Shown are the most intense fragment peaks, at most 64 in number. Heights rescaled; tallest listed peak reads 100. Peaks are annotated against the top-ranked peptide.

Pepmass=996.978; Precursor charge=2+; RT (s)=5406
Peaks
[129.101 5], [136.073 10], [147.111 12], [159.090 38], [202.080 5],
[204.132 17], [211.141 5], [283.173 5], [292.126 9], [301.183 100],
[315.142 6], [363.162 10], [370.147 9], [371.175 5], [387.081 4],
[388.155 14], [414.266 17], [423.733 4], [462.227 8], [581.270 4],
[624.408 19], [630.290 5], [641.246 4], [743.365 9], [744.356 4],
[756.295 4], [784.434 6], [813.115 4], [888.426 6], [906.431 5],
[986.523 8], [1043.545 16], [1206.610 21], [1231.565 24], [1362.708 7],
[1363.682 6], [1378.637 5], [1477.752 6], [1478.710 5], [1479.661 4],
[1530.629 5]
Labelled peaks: 147.111 y1 +K; 204.132 y2 +G; 301.183 y3 +P; 414.266 y4 +L; 624.408 y6 +PI; 784.434 y7 +C(+57.02); 986.523 y9 +TT; 1043.545 y10 +G; 1206.610 y11 +Y; 1362.708 y13 +GV; 202.080 b2 +NS; 388.155 b3 +W; 129.101 y1-H2O; 283.173 y3-H2O; 370.147 b3-H2O; 211.141 internal PI; 315.142 internal WQ; 136.073 immonium Y; 159.090 immonium W
Best candidate: NSWQDGVYGTTC(+57.02)PILPGK (99%)
PTMs: carbamidomethylation on C12
Chemical formula: C88H133N23O28S
Theoretical neutral mass: 1991.9411 Da
Explained intensity: 70%
Order not shown by the fragments: N1-S2, Q4-D5, G6-V7, P13-I14

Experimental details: Recorded for this sample: organism: Nicotiana benthamiana. Digest: trypsin. Instrument: Orbitrap Exploris 480 (fragmentation by HCD).